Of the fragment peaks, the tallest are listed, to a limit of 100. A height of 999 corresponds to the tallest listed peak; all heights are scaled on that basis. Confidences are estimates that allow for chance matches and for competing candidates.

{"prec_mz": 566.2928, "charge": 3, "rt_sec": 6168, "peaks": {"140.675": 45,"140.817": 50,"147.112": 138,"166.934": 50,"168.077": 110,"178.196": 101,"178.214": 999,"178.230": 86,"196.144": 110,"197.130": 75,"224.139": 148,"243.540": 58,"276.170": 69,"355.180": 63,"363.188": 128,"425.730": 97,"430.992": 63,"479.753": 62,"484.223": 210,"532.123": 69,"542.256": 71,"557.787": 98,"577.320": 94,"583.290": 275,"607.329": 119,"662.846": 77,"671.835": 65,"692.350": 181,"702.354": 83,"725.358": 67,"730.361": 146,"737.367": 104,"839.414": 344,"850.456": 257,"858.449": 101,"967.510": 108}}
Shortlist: unidentified

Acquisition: This sample is of Macaca mulatta origin. The sample: material: depleted plasma; health: cortical injury of primary motor cortex; time: 14 days after injury (before second infusion). The protease used was trypsin. Instrument and fragmentation method: Orbitrap Fusion Lumos, HCD.